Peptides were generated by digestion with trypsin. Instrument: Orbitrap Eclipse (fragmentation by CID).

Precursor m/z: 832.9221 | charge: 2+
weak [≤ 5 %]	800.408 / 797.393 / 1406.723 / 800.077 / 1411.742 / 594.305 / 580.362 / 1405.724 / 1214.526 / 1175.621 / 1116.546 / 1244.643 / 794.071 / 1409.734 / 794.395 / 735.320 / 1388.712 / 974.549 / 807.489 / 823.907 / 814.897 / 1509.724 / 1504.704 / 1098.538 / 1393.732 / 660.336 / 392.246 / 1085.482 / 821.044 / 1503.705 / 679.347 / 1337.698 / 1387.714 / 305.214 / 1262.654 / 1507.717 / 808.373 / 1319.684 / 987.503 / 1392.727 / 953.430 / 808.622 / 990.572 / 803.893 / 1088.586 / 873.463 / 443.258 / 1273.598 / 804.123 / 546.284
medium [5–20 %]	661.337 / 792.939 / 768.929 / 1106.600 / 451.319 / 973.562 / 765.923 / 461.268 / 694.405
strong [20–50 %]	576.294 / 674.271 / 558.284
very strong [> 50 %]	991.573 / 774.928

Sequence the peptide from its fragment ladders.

At charge 2+, a precursor m/z of 832.9221 gives a neutral mass of 1663.830 Da.

Beginning at water plus a proton (19.018), read the y ions from the C-terminus:
y1 451.319: +432.301 = K(+304.21)
y2 580.362: +129.043 = E
y3 694.405: +114.043 = N
y4 807.489: +113.084 = L/I
y6 991.573: +184.084 = a gap (could be P + S, in either order)
y7 1106.600: +115.027 = D
y8 1273.598: +166.998 = S(+79.97)
Last y -> MH+ (whole peptide): 391.24 = S with the terminal +304.21

b-ion ladder, read starting at the N-terminus, from a single proton (1.007):
b1 392.246: +391.239 = S with the terminal +304.21
b? 674.271: +282.025 = a stretch of undetermined residues
b? 1085.482: +411.211 = a stretch of undetermined residues
b? 1214.526: +129.044 = E
(MH+ - H2O) less the final b ion: 432.30 = K(+304.21)

What the steps support is (+304.21)-SS(+79.97)D<gap 184.084>LNEK(+304.21); they leave the rest open. I and L are not distinguished.

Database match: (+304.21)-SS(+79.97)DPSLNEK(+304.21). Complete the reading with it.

PS accounts for the 184.084 gap (calc. 184.085).
Calculated mass 1663.832 Da; observed 1663.830 Da.

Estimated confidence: almost certain, 99%
Interpreted peaks: 451.319 y1 +K(+304.21), 580.362 y2 +E, 694.405 y3 +N, 807.489 y4 +L, 991.573 y6 +PS, 1106.600 y7 +D, 1273.598 y8 +S(+79.97), 392.246 b1 +(+304.21)-S, 674.271 b3 +S(+79.97)D, 1085.482 b7, 1214.526 b8 +E, 973.562 y6-H2O, 974.549 y6-NH3, 1088.586 y7-H2O, 1175.621 y8-H3PO4, 461.268 b2-H3PO4, 576.294 b3-H3PO4, 873.463 b6-H3PO4, 953.430 b6-H2O, 987.503 b7-H3PO4, 1116.546 b8-H3PO4, 305.214 intact tag